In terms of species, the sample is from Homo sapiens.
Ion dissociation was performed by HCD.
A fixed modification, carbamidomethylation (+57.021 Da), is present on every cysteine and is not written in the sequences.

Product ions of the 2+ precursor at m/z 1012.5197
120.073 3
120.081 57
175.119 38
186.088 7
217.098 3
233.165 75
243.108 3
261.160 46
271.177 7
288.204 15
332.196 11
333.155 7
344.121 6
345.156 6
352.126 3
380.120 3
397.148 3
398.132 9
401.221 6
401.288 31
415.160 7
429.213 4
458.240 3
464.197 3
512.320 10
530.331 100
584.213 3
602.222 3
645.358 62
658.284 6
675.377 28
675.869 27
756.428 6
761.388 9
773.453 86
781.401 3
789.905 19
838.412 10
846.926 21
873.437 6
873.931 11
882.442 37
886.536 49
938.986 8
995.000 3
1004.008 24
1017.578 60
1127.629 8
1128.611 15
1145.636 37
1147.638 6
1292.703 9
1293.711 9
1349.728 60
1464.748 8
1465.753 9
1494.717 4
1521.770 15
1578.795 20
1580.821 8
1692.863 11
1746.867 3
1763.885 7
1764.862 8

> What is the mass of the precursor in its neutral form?
Subtract 1.00728 from the m/z and multiply the result by 2: 2023.025 Da.

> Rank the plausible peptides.
- FLANGGDGFQMIKDELLR	99%

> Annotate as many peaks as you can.
175.119 [y1], 288.204 [y2], 401.288 [y3], 530.331 [y4], 645.358 [y5], 773.453 [y6], 886.536 [y7], 1017.578 [y8], 1145.636 [y9], 1292.703 [y10], 1349.728 [y11], 1464.748 [y12], 1521.770 [y13], 761.388 [y13^2], 1578.795 [y14], 789.905 [y14^2], 846.926 [y15^2], 1763.885 [y16], 882.442 [y16^2], 938.986 [y17^2], 261.160 [b2], 332.196 [b3], 1494.717 [b14], 271.177 [y2-17], 512.320 [y4-18], 756.428 [y6-17], 1127.629 [y9-18], 1128.611 [y9-17], 838.412 [y15-17^2], 1746.867 [y16-17], 873.437 [y16-18^2], 873.931 [y16-17^2], 429.213 [b4-17], 658.284 [b7-17], 233.165 [a2], 1004.008 [precursor-17^2], 186.088 [int. AN], 243.108 [int. ANG], 333.155 [int. GFQ], 344.121 [int. NGGD], 464.197 [int. GFQM], 120.081 [immonium F], 1293.711 [y10 isotope], 1465.753 [y12 isotope]

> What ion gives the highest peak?
mz=530.331; ion=y4; description=the last 4 residues (ELLR), charge 1+